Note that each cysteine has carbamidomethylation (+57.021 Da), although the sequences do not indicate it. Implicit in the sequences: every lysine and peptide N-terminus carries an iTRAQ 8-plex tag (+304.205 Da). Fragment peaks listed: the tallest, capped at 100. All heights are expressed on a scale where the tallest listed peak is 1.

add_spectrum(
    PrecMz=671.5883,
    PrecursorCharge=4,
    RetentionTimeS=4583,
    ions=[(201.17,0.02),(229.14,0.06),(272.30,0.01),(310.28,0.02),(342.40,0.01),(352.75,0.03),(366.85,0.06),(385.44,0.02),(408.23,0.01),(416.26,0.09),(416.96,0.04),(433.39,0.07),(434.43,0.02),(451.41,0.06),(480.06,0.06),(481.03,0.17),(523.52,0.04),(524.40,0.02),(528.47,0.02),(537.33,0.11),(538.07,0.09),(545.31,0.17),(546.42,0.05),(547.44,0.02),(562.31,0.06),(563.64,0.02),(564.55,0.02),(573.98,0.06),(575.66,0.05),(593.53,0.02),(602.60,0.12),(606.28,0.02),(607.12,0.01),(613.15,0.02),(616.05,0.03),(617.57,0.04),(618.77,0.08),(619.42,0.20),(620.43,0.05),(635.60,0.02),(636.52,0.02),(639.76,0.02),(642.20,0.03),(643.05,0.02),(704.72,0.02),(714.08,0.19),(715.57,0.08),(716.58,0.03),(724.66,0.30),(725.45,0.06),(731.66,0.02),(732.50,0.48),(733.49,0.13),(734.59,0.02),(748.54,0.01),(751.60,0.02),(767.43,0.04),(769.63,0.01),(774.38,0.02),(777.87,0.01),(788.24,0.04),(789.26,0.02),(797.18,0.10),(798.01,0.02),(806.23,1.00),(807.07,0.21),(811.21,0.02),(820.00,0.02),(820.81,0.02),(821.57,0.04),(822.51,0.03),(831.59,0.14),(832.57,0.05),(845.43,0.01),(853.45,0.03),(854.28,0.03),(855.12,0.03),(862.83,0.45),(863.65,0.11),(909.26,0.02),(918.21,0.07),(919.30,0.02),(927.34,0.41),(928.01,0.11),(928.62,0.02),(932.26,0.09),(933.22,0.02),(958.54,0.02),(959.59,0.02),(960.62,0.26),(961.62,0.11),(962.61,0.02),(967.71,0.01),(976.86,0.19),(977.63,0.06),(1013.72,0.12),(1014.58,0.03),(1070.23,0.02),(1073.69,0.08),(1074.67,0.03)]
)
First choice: QEGIVEIYEDGTSHYLCLPR
Conf.: confident
Mods: only the fixed ones
Elemental formula: C111[13C]7H183N30[15N]O38S
Monoisotopic mass: 2682.3266 Da
Precursor error: -0.9 ppm
Cleavages seen: 13 of 19
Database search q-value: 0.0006
Identified fragments: y3 (385.44); b1 (433.39); b1 13C (434.43); b6^2 (481.03); y4 (545.31); y4 13C (546.42); b2 (562.31); y10^2 (602.60); b3 (619.42); b3 13C (620.43); y12-18^2 or b4-17 (715.57); y12^2 (724.66); b4 (732.50); b4 13C (733.49); y13^2 (806.23); y6 (821.57); y6 13C (822.51); b5 (831.59); b5 13C (832.57); y14^2 (862.83); y15^2 (927.34); b14^2 (932.26); b6 (960.62); b6 13C (961.62); y16^2 (976.86); b15^2 (1013.72); b7 (1073.69); b7 13C (1074.67)

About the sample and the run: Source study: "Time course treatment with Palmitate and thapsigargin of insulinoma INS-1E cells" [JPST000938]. Origin (species): Rattus rattus. Sample details: material: INS-1E insulinoma cells; strain: INS-1E. The digest was prepared with trypsin. Recorded with CID fragmentation (instrument: LTQ Orbitrap Velos). MS2 resolution: low (0.5 m/z tolerance).